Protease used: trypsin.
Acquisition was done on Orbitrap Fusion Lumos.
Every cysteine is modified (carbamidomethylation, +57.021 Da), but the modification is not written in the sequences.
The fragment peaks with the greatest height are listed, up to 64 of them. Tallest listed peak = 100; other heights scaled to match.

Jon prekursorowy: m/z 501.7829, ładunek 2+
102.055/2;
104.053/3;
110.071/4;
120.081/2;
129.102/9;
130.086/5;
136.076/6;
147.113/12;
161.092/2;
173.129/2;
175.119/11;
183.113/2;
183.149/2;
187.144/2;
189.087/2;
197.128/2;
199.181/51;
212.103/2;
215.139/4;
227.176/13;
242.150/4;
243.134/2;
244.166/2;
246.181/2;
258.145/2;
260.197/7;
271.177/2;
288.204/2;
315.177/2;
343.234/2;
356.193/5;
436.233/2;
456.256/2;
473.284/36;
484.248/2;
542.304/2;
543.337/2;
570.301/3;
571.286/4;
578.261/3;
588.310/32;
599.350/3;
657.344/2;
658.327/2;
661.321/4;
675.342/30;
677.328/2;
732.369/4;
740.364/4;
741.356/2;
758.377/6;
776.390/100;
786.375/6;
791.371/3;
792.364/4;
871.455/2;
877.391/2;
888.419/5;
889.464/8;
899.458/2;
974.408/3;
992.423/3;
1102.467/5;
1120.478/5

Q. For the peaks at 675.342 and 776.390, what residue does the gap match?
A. The separation is 101.048, consistent with threonine (T) at residue mass 101.048.

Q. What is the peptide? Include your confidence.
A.
1) LITSN(deam)GQLR (0.99)

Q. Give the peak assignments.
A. 161.092 internal TS-CO; 175.119 y1; 187.144 internal IT-CO; 189.087 internal TS; 197.128 internal IT-H2O; 199.181 a2; 215.139 internal IT; 227.176 b2; 242.150 internal QL; 271.177 y2-NH3; 288.204 y2; 436.233 y8-H2O++; 456.256 y4-NH3; 473.284 y4; 571.286 y5-NH3; 588.310 y5; 675.342 y6; 758.377 y7-H2O; 776.390 y7

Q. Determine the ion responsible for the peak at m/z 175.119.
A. The signal at m/z 175.119 is annotated y1: the last residue (R), charge 1+.

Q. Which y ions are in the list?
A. y1, y2, y4, y5, y6 and y7.

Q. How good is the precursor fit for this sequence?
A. That is an error of +0.7 ppm, since the calculated m/z is 501.7826.

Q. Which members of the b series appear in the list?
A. b2.